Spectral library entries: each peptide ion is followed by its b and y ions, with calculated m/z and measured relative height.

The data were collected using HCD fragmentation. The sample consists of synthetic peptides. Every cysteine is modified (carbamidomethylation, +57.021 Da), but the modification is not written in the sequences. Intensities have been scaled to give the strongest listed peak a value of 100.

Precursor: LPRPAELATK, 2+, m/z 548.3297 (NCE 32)
982.568 -> 4 "y(9)" | 949.547 -> 39 "b(9)" | 885.515 -> 1 "y(8)" | 848.499 -> 100 "b(8)" | 777.462 -> 47 "b(7)" | 729.414 -> 14 "y(7)" | 664.378 -> 66 "b(6)" | 561.324 -> 2 "y(5)"
535.335 -> 4 "b(5)" | 491.788 -> 18 "y(9) 2+" | 475.277 -> 9 "b(9) 2+" | 443.261 -> 5 "y(8) 2+" | 432.282 -> 19 "y(4)" | 424.753 -> 11 "b(8) 2+" | 389.235 -> 16 "b(7) 2+" | 367.245 -> 14 "b(3)"
332.692 -> 8 "b(6) 2+" | 319.198 -> 23 "y(3)" | 248.160 -> 78 "y(2)" | 211.144 -> 4 "b(2)" | 147.113 -> 64 "y(1)"

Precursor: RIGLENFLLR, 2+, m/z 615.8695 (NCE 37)
1074.631 -> 33 "y(9)" | 1056.620 -> 16 "b(9)" | 961.547 -> 42 "y(8)" | 943.536 -> 33 "b(8)" | 830.452 -> 37 "b(7)" | 791.441 -> 9 "y(6)" | 683.383 -> 35 "b(6)" | 662.398 -> 19 "y(5)"
569.341 -> 16 "b(5)" | 288.203 -> 7 "y(2)" | 175.119 -> 100 "y(1)"

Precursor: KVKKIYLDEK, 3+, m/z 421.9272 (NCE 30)
908.509 -> 26 "y(7)" | 780.414 -> 23 "y(6)" | 667.330 -> 58 "y(5)" | 597.445 -> 7 "b(5)" | 568.340 -> 40 "y(9) 2+" | 518.805 -> 21 "y(8) 2+" | 504.266 -> 42 "y(4)" | 494.813 -> 33 "b(8) 2+"
484.361 -> 9 "b(4)" | 391.182 -> 35 "y(3)" | 380.758 -> 9 "b(6) 2+" | 356.266 -> 14 "b(3)" | 334.169 -> 7 "y(5) 2+" | 299.226 -> 9 "b(5) 2+" | 276.155 -> 100 "y(2)" | 228.171 -> 16 "b(2)"
147.113 -> 30 "y(1)"

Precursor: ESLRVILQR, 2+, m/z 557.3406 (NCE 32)
939.562 -> 45 "b(8)" | 811.504 -> 35 "b(7)" | 784.515 -> 3 "y(6)" | 698.420 -> 28 "b(6)" | 628.414 -> 55 "y(5)" | 585.336 -> 9 "b(5)" | 529.346 -> 43 "y(4)" | 492.819 -> 100 "y(8) 2+"
486.267 -> 16 "b(4)" | 449.303 -> 9 "y(7) 2+" | 416.262 -> 31 "y(3)" | 406.255 -> 1 "b(7) 2+" | 392.761 -> 5 "y(6) 2+" | 349.713 -> 2 "b(6) 2+" | 303.178 -> 14 "y(2)" | 217.082 -> 8 "b(2)"
175.119 -> 76 "y(1)"

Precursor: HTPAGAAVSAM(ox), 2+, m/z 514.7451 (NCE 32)
863.437 -> 6 "b(10)" | 792.400 -> 7 "b(9)" | 790.376 -> 1 "y(9)" | 705.368 -> 15 "b(8)" | 606.299 -> 27 "b(7)" | 535.262 -> 11 "b(6)" | 464.225 -> 1 "b(5)" | 423.191 -> 3 "y(4)"
407.204 -> 3 "b(4)" | 396.704 -> 2 "b(9) 2+" | 353.188 -> 2 "b(8) 2+" | 324.122 -> 18 "y(3)" | 303.653 -> 5 "b(7) 2+" | 268.135 -> 1 "b(6) 2+" | 239.114 -> 21 "b(2)" | 237.090 -> 36 "y(2)"
166.053 -> 100 "y(1)"

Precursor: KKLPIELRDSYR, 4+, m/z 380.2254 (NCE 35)
631.349 -> 1 "y(10) 2+" | 574.807 -> 15 "y(9) 2+" | 540.241 -> 12 "y(4)" | 526.280 -> 27 "y(8) 2+" | 469.738 -> 100 "y(7) 2+" | 467.334 -> 3 "b(4)" | 425.214 -> 17 "y(3)" | 405.217 -> 57 "y(6) 2+"
383.540 -> 2 "y(9) 3+" | 370.281 -> 6 "b(3)" | 348.675 -> 4 "y(5) 2+" | 338.182 -> 5 "y(2)" | 257.197 -> 3 "b(2)" | 234.171 -> 3 "b(4) 2+" | 175.119 -> 18 "y(1)" | 129.102 -> 13 "b(2) 2+"

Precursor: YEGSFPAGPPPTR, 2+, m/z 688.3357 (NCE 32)
1212.601 -> 2 "y(12)" | 1083.558 -> 20 "y(11)" | 1026.537 -> 3 "y(10)" | 939.505 -> 10 "y(9)" | 792.436 -> 100 "y(8)" | 695.383 -> 12 "y(7)" | 624.346 -> 20 "y(6)" | 584.235 -> 1 "b(5)"
567.325 -> 17 "y(5)" | 470.272 -> 9 "y(4)" | 437.167 -> 5 "b(4)" | 396.722 -> 17 "y(8) 2+" | 373.219 -> 4 "y(3)" | 350.135 -> 9 "b(3)" | 293.113 -> 22 "b(2)" | 175.119 -> 3 "y(1)"

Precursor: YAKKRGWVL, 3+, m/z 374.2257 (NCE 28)
890.500 -> 5 "b(7)" | 758.467 -> 5 "y(6)" | 704.420 -> 2 "b(6)" | 630.372 -> 1 "y(5)" | 495.288 -> 100 "b(8) 2+" | 479.303 -> 29 "y(8) 2+" | 445.753 -> 22 "b(7) 2+" | 443.785 -> 11 "y(7) 2+"
352.714 -> 1 "b(6) 2+" | 235.108 -> 10 "b(2)" | 231.170 -> 4 "y(2)" | 132.102 -> 68 "y(1)"

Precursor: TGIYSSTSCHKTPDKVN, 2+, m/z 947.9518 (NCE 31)
1535.679 -> 31 "b(14)" | 1373.648 -> 25 "y(12)" | 1323.600 -> 29 "b(12)" | 1222.552 -> 53 "b(11)" | 938.505 -> 26 "y(8)" | 881.925 -> 91 "b(16) 2+" | 832.391 -> 59 "b(15) 2+" | 812.375 -> 35 "y(14) 2+"
801.446 -> 28 "y(7)" | 730.844 -> 26 "y(13) 2+" | 673.352 -> 40 "y(6)" | 572.304 -> 83 "y(5)" | 435.224 -> 30 "b(4)" | 360.224 -> 31 "y(3)" | 272.160 -> 100 "b(3)"

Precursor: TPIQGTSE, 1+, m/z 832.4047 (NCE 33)
731.357 -> 41 "y(7)" | 685.352 -> 8 "b(7)" | 598.320 -> 24 "b(6)" | 521.220 -> 59 "y(5)" | 497.272 -> 36 "b(5)" | 440.250 -> 100 "b(4)" | 312.192 -> 70 "b(3)" | 235.092 -> 29 "y(2)"
199.108 -> 46 "b(2)" | 148.060 -> 8 "y(1)"

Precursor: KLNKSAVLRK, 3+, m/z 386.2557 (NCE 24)
673.436 -> 16 "y(6)" | 586.404 -> 34 "y(5)" | 514.832 -> 100 "y(9) 2+" | 505.827 -> 12 "b(9) 2+" | 484.324 -> 11 "b(4)" | 458.290 -> 38 "y(8) 2+" | 416.298 -> 45 "y(3)" | 401.269 -> 9 "y(7) 2+"
337.221 -> 29 "y(6) 2+" | 293.705 -> 6 "y(5) 2+" | 258.187 -> 9 "y(4) 2+" | 147.113 -> 7 "y(1)"

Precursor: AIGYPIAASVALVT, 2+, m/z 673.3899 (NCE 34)
1127.646 -> 7 "b(12)" | 1014.562 -> 38 "b(11)" | 943.525 -> 28 "b(10)" | 844.456 -> 29 "b(9)" | 757.424 -> 22 "b(8)" | 686.387 -> 20 "b(7)" | 615.350 -> 14 "b(6)" | 502.266 -> 17 "b(5)"
405.213 -> 29 "b(4)" | 242.150 -> 96 "b(3)" | 219.134 -> 80 "y(2)" | 185.128 -> 100 "b(2)" | 120.066 -> 33 "y(1)"